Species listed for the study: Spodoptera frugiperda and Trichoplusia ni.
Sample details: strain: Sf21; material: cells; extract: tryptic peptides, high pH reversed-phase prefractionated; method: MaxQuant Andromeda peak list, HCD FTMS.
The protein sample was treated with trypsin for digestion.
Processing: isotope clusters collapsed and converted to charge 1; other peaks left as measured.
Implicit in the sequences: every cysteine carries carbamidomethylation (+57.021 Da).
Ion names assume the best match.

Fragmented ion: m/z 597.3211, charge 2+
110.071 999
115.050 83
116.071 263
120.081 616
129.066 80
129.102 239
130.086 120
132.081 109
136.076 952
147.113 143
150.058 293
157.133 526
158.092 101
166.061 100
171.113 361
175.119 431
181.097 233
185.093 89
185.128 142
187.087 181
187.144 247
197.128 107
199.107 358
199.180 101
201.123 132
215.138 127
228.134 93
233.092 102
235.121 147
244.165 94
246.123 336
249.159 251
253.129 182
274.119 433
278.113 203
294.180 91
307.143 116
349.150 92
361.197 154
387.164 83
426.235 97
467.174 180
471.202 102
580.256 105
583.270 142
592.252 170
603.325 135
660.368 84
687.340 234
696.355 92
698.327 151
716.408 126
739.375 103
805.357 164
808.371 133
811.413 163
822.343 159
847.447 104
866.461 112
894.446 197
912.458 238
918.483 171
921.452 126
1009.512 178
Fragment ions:
mz,ion
116.07,y1
253.13,y2
471.20,y4
698.33,y6
811.41,y7
912.46,y8
1009.51,y9
185.13,b2
235.12,y2-H2O
894.45,y8-H2O
157.13,a2
426.24,int(PTIN)
110.07,Imm-H
Candidate peptides:
1. ALPTINLSMHP: high
PTMs: none | Theoretical neutral mass: 1192.6274 Da | Error: +0.2 ppm | Explained intensity: 26% | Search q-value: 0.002 | Neutral mass: 1192.628 Da | Residues whose order the peaks leave open: A1-L2, N6-L7, S8-M9